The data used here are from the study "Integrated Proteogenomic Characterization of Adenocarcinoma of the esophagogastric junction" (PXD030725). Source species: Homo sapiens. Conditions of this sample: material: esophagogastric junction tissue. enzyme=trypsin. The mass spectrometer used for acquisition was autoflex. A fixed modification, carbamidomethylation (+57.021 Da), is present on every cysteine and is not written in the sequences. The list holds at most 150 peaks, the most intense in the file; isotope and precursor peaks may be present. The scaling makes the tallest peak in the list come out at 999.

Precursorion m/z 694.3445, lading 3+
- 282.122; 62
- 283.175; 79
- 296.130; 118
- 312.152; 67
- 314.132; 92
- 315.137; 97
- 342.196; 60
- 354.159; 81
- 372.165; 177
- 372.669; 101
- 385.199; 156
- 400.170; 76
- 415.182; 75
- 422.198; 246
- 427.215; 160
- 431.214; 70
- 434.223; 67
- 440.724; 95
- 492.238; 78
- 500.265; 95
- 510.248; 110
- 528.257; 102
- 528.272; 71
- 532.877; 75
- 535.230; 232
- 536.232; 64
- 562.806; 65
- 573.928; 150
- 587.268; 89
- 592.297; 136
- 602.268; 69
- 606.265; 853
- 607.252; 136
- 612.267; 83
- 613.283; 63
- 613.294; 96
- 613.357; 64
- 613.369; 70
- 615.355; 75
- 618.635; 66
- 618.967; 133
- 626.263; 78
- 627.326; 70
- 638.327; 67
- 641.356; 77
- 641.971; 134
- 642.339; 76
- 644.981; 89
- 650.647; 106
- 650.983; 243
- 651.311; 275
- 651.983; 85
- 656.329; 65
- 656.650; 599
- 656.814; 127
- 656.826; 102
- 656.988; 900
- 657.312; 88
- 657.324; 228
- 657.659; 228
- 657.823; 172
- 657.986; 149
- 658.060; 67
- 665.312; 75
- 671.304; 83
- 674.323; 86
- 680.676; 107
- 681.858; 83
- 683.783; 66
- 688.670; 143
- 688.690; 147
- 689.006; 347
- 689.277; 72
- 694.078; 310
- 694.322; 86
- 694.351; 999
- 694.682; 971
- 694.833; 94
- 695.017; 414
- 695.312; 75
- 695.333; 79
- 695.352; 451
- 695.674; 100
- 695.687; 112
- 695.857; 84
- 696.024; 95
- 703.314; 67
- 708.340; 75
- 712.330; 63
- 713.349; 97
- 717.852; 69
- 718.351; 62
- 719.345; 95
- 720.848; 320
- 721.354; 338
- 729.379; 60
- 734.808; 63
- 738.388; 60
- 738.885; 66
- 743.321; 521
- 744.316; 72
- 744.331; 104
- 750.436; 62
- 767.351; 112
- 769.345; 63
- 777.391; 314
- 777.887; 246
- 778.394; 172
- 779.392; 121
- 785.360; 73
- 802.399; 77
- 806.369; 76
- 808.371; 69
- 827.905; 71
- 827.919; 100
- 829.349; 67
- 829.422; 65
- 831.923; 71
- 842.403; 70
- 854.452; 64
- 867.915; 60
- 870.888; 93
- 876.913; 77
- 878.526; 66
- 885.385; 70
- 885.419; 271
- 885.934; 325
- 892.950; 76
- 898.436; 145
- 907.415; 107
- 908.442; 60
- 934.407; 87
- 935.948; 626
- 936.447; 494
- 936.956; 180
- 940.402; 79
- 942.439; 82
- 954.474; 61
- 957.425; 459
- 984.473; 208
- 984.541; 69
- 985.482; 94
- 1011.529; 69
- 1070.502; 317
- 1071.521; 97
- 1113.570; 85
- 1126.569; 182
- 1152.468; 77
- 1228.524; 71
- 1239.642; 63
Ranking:
1. LPTDTLQELLDVHAACER | 99%
Formula: C88H145N25O31S; Theoretical neutral mass: 2080.0259 Da; Error: -6.8 ppm; Share of listed intensity explained: 58%; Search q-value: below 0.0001; Source protein: Guanylate-binding protein 4 (GBP4, Q96PP9); Precursor neutral mass: 2080.012 Da
Peak identities: 535.230 [y4]; 606.265 [y5]; 743.321 [y6]; 372.165 [y6 2+]; 842.403 [y7]; 957.425 [y8]; 1070.502 [y9]; 592.297 [y10 2+]; 656.814 [y11 2+]; 720.848 [y12 2+]; 777.391 [y13 2+]; 827.919 [y14 2+]; 885.419 [y15 2+]; 935.948 [y16 2+]; 984.473 [y17 2+]; 656.650 [y17 3+]; 427.215 [b4]; 528.272 [b5]; 641.356 [b6]; 898.436 [b8]; 1011.529 [b9]; 1239.642 [b11]; 738.388 [b13 2+]; 940.402 [y8-NH3]; 712.330 [y12-NH3 2+]; 876.913 [y15-NH3 2+]; 510.248 [b5-H2O]; 729.379 [b13-H2O 2+]; 613.357 [a6]; 688.670 [prec-NH3 3+]; 694.351 [prec 3+]; 314.132 [int PTD]; 415.182 [int PTDT]; 431.214 [int TDTL]; 372.669 [y6 2+ M+1]; 536.232 [y4 M+1]; 656.988 [y17 3+ M+1]; 657.312 [y11 2+ M+1]; 657.324 [y17 3+ M+2]; 657.659 [y17 3+ M+3]; 689.006 [prec-NH3 3+ M+1]; 694.682 [prec 3+ M+1]; 695.017 [prec 3+ M+2]; 695.352 [prec 3+ M+3]; 721.354 [y12 2+ M+1]; 738.885 [b13 2+ M+1]; 744.331 [y6 M+1]; 777.887 [y13 2+ M+1]; 778.394 [y13 2+ M+2]; 936.447 [y16 2+ M+1]; 936.956 [y16 2+ M+2]